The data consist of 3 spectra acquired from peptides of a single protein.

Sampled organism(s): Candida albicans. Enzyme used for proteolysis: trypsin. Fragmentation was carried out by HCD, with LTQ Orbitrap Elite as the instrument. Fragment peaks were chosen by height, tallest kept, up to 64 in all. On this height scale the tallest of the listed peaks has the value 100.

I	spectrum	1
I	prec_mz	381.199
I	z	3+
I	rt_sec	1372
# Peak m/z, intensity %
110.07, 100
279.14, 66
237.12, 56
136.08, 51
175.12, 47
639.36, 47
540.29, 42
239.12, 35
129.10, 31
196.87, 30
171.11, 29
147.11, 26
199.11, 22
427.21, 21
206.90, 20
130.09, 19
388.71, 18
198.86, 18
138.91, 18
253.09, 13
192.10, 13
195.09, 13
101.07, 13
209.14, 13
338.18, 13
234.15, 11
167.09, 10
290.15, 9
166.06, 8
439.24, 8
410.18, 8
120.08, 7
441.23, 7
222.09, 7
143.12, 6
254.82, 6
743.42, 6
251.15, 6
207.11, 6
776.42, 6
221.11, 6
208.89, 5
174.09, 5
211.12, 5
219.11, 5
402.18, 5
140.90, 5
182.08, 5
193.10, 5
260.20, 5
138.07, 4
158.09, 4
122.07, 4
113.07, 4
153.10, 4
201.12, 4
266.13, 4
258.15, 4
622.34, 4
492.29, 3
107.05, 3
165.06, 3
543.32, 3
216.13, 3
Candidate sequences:
#1 TYTHVIHDR (99%)
Peak labels:
110.07  Imm-H
136.08  Imm-Y
158.09  y(1)-NH3
175.12  y(1)
211.12  int(TH-CO)
221.11  int(TH-H2O)
237.12  a(2)
239.12  int(TH)
251.15  int(IH)
253.09  int(HD)
290.15  y(2)
338.18  int(THV)
388.71  y(6)++
402.18  int(YTH)
410.18  y(3)-NH3
427.21  y(3)
439.24  y(7)++
540.29  y(4)
622.34  y(5)-NH3
639.36  y(5)
776.42  y(6)

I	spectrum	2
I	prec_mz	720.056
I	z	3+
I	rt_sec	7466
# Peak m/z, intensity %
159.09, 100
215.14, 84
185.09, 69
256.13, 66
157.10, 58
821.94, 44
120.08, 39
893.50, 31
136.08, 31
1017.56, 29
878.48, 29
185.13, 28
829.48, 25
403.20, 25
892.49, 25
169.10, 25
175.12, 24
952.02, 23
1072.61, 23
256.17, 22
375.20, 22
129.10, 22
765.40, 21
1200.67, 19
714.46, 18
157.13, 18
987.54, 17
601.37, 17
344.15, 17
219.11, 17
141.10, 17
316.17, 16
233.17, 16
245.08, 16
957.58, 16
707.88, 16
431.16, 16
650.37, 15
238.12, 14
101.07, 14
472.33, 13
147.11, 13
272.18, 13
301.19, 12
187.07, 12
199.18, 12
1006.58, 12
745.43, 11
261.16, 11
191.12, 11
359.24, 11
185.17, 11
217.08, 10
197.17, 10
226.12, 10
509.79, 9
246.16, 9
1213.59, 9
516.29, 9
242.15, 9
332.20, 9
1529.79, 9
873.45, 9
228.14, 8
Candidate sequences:
#1 SPAFILDDVQDKDIEIIAR (99%)
Peak labels:
101.07  Imm-Q
120.08  Imm-F
141.10  int(PA-CO)
157.10  a(2)
157.13  int(IA-CO)
169.10  int(PA)
175.12  y(1)
185.09  b(2)
185.13  int(IA)
191.12  int(AF-CO)
219.11  int(AF)
228.14  a(3)
233.17  int(FI-CO)
238.12  b(3)-H2O
246.16  y(2)
256.13  b(3)
261.16  int(FI)
301.19  y(5)++
316.17  int(PAF)
332.20  int(AFI)
344.15  int(LDD)
359.24  y(3)
375.20  a(4)
403.20  b(4)
472.33  y(4)
516.29  b(5)
601.37  y(5)
650.37  y(11)++
707.88  y(12)++
714.46  y(6)
765.40  y(13)++
821.94  y(14)++
829.48  y(7)
878.48  y(15)++
952.02  y(16)++
957.58  y(8)
987.54  y(17)++
1072.61  y(9)
1200.67  y(10)
1529.79  y(13)

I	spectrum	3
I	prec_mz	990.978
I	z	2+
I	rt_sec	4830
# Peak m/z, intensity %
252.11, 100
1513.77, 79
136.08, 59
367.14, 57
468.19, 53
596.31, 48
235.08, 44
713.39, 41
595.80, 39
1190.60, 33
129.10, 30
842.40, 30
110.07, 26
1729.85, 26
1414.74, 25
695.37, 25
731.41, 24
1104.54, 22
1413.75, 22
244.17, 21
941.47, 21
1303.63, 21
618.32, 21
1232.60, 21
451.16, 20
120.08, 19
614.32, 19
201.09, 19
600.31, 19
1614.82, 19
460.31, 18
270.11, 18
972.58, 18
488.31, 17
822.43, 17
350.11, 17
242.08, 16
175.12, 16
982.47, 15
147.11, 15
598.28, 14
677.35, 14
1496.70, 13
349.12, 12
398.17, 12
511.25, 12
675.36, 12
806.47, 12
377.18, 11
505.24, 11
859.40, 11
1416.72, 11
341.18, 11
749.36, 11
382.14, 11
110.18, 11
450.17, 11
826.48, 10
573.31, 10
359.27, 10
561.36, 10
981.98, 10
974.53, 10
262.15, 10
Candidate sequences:
#1 NHDTPLAQYVFTSGSTSR (99%)
Peak labels:
110.07  Imm-H
120.08  Imm-F
136.08  Imm-Y
175.12  y(1)
235.08  b(2)-NH3
252.11  b(2)
262.15  y(2)
349.12  b(3)-H2O
350.11  b(3)-NH3
367.14  b(3)
450.17  b(4)-H2O
451.16  b(4)-NH3
468.19  b(4)
573.31  int(PLAQY)
749.36  b(7)
842.40  y(8)
941.47  y(9)
981.98  precursor-H2O++
982.47  precursor-NH3++
1104.54  y(10)
1232.60  y(11)
1303.63  y(12)
1416.72  y(13)
1513.77  y(14)
1614.82  y(15)
1729.85  y(16)

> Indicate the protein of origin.
Aldehyde dehydrogenase (CAALFM_C100410CA, A0A1D8PC76).

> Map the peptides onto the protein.
SPAFILDDVQDKDIEIIAR (241-259), TYTHVIHDR (311-319), NHDTPLAQYVFTSGSTSR (390-407).

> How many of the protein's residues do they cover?
In residues: 46 of 542, or 8%.